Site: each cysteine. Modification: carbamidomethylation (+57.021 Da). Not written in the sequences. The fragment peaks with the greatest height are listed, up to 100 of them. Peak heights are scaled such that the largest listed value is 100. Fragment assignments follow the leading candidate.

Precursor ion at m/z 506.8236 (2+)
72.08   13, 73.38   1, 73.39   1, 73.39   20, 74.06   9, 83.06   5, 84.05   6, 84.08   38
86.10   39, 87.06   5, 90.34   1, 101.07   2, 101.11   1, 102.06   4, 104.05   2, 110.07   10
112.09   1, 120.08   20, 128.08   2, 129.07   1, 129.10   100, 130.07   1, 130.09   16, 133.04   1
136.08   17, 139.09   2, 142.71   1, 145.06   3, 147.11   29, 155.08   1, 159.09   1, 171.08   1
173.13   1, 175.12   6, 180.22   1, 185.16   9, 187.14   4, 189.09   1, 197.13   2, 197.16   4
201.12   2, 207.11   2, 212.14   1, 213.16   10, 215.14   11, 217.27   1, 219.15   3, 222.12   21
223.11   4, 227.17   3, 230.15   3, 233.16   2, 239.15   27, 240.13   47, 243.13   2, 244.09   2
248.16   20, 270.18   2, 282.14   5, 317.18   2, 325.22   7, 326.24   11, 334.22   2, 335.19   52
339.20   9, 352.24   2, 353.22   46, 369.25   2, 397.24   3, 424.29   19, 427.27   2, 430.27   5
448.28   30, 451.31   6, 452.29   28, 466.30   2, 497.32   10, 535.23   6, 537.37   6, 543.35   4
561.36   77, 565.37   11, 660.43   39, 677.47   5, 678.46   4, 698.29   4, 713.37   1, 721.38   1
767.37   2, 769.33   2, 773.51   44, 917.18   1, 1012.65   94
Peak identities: imm. V (72.08); imm. T (74.06); a1 (84.05); imm. K-17 (84.08); imm. L/I (86.10); imm. Q (101.07); imm. K (101.11); y1-18 (129.10); y1-17 (130.09); y1 (147.11); int(ST-18) (171.08); int(LS-28) (173.13); int(LV-28) (185.16); int(ST) (189.09); int(LS) (201.12); a2 (212.14); int(LV) (213.16); b2-18 (222.12); b2-17 (223.11); int(LL) (227.17); y2-18 (230.15); b2 (240.13); y2 (248.16); y3-18 (317.18); a3 (325.22); int(LVL) (326.24); y3 (335.19); b3 (353.22); a4 (424.29); y4-18 (430.27); y4 (448.28); y8(2+) (451.31); b4 (452.29); a5 (537.37); y5-18 (543.35); y5 (561.36); b5 (565.37); y6 (660.43); b6 (678.46); y7 (773.51)
Best match: (-17.03)-QKLVLLSTK - 0.99
Formula: C47H85N11O13
Mass error: -0.2 ppm
Share of listed intensity explained: 71%
Bonds covered: 8 of 8
Protein's organism: Nematostella vectensis
Observed mass: 1011.633 Da
Residues whose order the peaks leave open: none

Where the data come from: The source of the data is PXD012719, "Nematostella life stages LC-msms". Derived from Nematostella vectensis. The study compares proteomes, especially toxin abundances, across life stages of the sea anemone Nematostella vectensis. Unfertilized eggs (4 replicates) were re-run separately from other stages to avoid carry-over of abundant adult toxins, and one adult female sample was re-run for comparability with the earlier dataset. The digesting enzyme was trypsin. Analysis was carried out on Q Exactive. Fragment m/z values are singly charged equivalents where a charge could be assigned, and as recorded otherwise.